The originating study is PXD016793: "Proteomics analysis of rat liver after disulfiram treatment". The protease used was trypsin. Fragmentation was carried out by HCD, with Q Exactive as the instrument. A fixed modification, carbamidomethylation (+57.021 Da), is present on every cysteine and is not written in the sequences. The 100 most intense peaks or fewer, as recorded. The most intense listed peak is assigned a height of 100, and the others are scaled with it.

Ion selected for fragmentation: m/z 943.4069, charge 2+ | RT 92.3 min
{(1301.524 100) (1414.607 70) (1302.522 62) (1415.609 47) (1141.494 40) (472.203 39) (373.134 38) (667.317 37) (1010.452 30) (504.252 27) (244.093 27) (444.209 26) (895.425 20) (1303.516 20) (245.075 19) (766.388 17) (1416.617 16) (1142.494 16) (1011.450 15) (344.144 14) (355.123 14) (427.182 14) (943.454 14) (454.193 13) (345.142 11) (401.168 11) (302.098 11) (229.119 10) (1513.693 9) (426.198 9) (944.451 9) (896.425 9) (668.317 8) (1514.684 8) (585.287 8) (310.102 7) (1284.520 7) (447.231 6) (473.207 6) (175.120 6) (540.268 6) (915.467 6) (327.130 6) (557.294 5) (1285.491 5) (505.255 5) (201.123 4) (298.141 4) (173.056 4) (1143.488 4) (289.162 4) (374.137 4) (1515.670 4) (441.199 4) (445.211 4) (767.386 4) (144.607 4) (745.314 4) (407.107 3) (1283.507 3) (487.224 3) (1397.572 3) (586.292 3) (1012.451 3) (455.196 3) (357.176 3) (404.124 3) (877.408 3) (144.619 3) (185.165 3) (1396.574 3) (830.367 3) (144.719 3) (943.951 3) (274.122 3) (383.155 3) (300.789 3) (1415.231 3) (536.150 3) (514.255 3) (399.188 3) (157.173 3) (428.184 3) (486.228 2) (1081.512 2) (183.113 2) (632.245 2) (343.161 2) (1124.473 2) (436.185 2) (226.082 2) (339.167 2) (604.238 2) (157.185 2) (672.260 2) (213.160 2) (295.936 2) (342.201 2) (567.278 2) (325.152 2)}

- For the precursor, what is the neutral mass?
  1884.799 Da [(m/z − 1.00728) × 2].

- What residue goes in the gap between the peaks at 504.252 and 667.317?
  The observed gap, 163.065, agrees with the residue mass of tyrosine (Y), 163.063.

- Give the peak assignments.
  y1 = 175.120; y2 = 289.162; y4 = 447.231; y5 = 504.252; y6 = 667.317; y7 = 766.388; y8 = 895.425; y9 = 1010.452; y10 = 1141.494; y11 = 1301.524; y12 = 1414.607; b3 = 244.093; b4 = 373.134; b5 = 472.203; b6 = 585.287; b7 = 745.314; y5-17 = 487.224; y8-18 = 877.408; y10-17 = 1124.473; y11-18 = 1283.507; y12-17 = 1397.572; b3-18 = 226.082; b4-18 = 355.123; b5-18 = 454.193; b6-18 = 567.278; a4 = 345.142; a5 = 444.209; a6 = 557.294; GD internal = 173.056; VI-28 internal = 185.165; EV-28 internal = 201.123; VI internal = 213.160; EV internal = 229.119; DE internal = 245.075; IC internal = 274.122; GDE internal = 302.098; EVI internal = 342.201; DEV internal = 344.144; GDEV internal = 401.168; CMD internal = 407.107; CMDE internal = 536.150; b4 M+1 = 374.137; a5 M+1 = 445.211; b5-18 M+1 = 455.196; b5 M+1 = 473.207; y5 M+1 = 505.255; b6 M+1 = 586.292; y6 M+1 = 668.317; y7 M+1 = 767.386; y8 M+1 = 896.425; y9 M+1 = 1011.450; y9 M+2 = 1012.451; y10 M+1 = 1142.494; y10 M+2 = 1143.488; y11 M+1 = 1302.522; y11 M+2 = 1303.516; y12 M+1 = 1415.609; y12 M+2 = 1416.617

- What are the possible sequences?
  AGDEVICMDEVYGGTNR
Conf.: very high

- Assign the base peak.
  m/z 1301.524 is identified as y11, representing the last 11 residues (CMDEVYGGTNR), charge 1+.

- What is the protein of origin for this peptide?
  Cystathionine gamma-lyase (Cth, P18757), residues 102 to 118.

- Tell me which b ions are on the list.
  b3, b4, b5, b6 and b7.

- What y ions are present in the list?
  y1, y2, y4, y5, y6, y7, y8, y9, y10, y11 and y12.